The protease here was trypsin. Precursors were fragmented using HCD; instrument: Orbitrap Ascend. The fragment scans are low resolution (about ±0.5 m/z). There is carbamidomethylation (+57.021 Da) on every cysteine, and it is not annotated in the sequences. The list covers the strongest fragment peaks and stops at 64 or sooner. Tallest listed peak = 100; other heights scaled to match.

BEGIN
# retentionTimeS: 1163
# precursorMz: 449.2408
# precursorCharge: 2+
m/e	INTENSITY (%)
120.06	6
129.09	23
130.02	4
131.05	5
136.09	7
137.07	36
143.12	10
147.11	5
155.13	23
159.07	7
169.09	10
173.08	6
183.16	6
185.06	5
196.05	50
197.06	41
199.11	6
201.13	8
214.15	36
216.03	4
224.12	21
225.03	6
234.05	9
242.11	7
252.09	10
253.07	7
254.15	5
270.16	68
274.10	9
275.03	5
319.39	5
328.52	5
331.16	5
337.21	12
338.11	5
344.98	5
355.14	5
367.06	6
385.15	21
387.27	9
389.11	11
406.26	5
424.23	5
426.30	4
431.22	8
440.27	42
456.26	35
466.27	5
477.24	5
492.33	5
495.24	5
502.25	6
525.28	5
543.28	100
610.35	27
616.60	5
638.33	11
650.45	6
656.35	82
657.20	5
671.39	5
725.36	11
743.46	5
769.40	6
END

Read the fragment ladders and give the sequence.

The precursor's neutral mass is 896.467 Da, given m/z 449.2408 and charge 2+.

Reading the y ions from the C-terminus, with water plus a proton (19.018) as the start:
y ion 155.13: +136.11 = an unassigned stretch
y ion 270.16: +115.03 = D
y ion 385.15: +114.99 = D
y ion 456.26: +71.11 = A
y ion 543.28: +87.02 = S
y ion 656.35: +113.07 = L/I
y ion 769.40: +113.05 = L/I
From the end of the y ladder to the whole peptide (MH+): 128.07 = K/Q

b ladder, starting at 1.007 for a proton, read from the N-terminus:
b2 242.11: +241.10 = a gap consistent with K/Q + L/I
b ion 743.46: +501.35 = an unassigned stretch
MH+ less water exceeds the last b ion by 136.00, corresponding to an unassigned stretch

Reading, N- to C-terminus: (K/Q)LLSADD(136.11 Da) (unresolved stretches are given as masses). Leu and Ile weigh the same, so both are written L.

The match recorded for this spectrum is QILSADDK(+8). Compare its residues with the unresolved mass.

K(+8) accounts for the 136.11 gap (calc. 136.109).
Whole peptide: calculated 896.469 Da, measured 896.467.

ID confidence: firm, 99%
Fragment annotation: y1 +K(+8) 155.13, y2 +D 270.16, y3 +D 385.15, y4 +A 456.26, y5 +S 543.28, y6 +L 656.35, y7 +I 769.40, b2 +QI 242.11, b7 743.46, y1-H2O 137.07, y2-H2O 252.09, y5-H2O 525.28, y6-H2O 638.33, b2-H2O 224.12, b3-H2O 337.21, b4-H2O 424.23, b5-H2O 495.24, b6-H2O 610.35, b7-H2O 725.36, a2 214.15, prec-H2O^2 440.27, y6 M+1 657.20